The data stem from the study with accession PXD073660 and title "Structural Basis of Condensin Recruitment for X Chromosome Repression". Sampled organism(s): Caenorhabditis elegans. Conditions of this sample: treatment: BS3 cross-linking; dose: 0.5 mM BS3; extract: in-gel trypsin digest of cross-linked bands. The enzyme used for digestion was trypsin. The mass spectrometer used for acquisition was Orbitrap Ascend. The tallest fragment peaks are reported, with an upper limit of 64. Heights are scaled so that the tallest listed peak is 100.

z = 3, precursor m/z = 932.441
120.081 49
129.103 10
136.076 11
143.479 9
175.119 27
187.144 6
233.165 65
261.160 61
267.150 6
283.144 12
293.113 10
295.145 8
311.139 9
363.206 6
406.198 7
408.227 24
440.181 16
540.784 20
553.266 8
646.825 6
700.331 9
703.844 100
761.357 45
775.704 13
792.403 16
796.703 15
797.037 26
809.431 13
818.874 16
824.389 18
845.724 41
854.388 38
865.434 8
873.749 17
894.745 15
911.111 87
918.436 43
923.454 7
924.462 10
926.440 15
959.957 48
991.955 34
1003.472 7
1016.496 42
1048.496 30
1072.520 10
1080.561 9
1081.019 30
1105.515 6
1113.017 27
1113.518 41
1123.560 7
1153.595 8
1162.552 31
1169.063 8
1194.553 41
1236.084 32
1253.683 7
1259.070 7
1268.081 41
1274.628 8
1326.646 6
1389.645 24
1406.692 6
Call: LFFYEIM(+15.99)KADDNPDRDW(+31.99)FGVIR - 85%
Formula: C128H183N31O38S
Calculated mass: 2794.3061 Da
Matched intensity: 89%
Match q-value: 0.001
Protein's organism: Caenorhabditis elegans
Measured neutral mass: 2794.301 Da
Ions assigned: 120.08 immonium F | 136.08 immonium Y | 175.12 y1 | 233.17 a2 | 261.16 b2 | 267.15 internal FF-CO | 283.14 internal FY-CO | 293.11 internal YE | 295.15 internal FF | 311.14 internal FY | 406.20 internal YEI | 408.23 b3 | 440.18 internal FYE | 540.78 y8^2 | 553.27 internal FYEI | 646.83 y10^2 | 700.33 b5 | 703.84 y11^2 | 761.36 y12^2 | 792.40 y6-NH3 | 796.70 y19^3 | 797.04 y19^3 M+1 | 809.43 y6 | 818.87 y13^2 | 845.72 y20^3 | 854.39 y14^2 | 894.75 y21^3 | 911.11 p-CH4SO^3 | 918.44 y15^2 | 924.46 y7 | 926.44 p-H2O^3 | 959.96 y16-CH4SO^2 | 991.96 y16^2 | 1016.50 y17-CH4SO^2 | 1048.50 y17^2 | 1080.56 y8 | 1081.02 y18-CH4SO^2 | 1113.02 y18^2 | 1113.52 y18^2 M+1 | 1162.55 y19-CH4SO^2 | 1194.55 y19^2 | 1236.08 y20-CH4SO^2 | 1259.07 y20-H2O^2 | 1268.08 y20^2 | 1274.63 b10 | 1389.65 b11 | 1406.69 y11